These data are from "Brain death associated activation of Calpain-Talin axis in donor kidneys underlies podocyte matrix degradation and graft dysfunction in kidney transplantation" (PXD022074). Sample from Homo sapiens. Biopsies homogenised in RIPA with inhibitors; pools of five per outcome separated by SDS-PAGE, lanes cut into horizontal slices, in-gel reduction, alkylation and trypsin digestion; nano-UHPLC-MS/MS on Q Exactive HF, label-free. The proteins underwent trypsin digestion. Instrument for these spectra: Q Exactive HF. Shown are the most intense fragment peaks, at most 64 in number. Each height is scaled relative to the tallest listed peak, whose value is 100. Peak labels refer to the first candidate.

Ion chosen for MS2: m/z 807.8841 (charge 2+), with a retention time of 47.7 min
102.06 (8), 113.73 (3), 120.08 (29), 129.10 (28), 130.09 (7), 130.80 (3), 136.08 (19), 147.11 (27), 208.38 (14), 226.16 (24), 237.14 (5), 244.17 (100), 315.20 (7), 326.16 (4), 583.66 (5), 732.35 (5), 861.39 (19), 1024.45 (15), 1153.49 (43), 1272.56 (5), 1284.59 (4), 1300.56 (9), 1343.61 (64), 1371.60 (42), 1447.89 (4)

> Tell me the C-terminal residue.
Lysine, i.e. K.

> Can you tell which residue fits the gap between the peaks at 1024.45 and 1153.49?
The spacing of 129.04 matches glutamate (E), whose residue mass is 129.04.

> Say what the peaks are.
y1 at 147.11, y2 at 244.17, y3 at 315.20, y10 at 1272.56, b5 at 732.35, b6 at 861.39, b7 at 1024.45, b8 at 1153.49, b9 at 1300.56, b10 at 1371.60, y1-H2O at 129.10, y1-NH3 at 130.09, y2-H2O at 226.16, b2-NH3 at 326.16, immonium E at 102.06, immonium F at 120.08, immonium Y at 136.08

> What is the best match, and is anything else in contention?
RWYPEEYEFAPK
Match confidence: 98%

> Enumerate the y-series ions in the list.
y1, y2, y3 and y10.